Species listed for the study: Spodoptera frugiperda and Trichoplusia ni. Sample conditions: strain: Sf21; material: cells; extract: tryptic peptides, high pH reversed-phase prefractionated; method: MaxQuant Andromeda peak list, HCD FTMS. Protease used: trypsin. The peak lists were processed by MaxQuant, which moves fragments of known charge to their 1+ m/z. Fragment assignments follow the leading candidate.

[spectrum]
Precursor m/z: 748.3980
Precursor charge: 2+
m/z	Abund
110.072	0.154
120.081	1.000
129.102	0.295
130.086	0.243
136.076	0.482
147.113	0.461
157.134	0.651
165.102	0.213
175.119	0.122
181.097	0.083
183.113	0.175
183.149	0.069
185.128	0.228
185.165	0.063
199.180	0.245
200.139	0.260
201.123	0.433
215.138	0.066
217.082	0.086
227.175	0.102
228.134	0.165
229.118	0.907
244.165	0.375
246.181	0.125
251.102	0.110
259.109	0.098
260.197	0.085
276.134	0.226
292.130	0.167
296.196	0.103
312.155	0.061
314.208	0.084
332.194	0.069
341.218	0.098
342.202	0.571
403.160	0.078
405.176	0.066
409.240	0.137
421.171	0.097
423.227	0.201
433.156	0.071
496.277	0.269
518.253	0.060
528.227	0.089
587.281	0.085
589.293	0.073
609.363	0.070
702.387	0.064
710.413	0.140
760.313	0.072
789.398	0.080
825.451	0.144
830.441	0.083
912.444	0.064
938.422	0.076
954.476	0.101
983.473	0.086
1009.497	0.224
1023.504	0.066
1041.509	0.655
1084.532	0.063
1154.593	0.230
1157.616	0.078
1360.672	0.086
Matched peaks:
ion	m/z
y1-H2O	129.10
y1-NH3	130.09
immonium Y	136.08
y1	147.11
int LL-CO	199.18
a2	201.12
int TL	215.14
int SE	217.08
int LL	227.18
b2	229.12
y2	246.18
int SY	251.10
a3	314.21
b3	342.20
int SEDT	433.16
y4	496.28
y5	609.36
y6	710.41
y8	954.48
y9-H2O	1023.50
y9	1041.51
y10	1154.59
Likeliest peptide: IDLLSEDTLSYVK, probability 0.99
Mods: none
Formula: C67H110N14O24
Share of listed intensity explained: 47%
Cleavages seen: 9 of 12
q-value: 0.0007
Peptide ends: one end was not made by the enzyme
Order not shown by the fragments: I1-D2, E6-D7, S10-Y11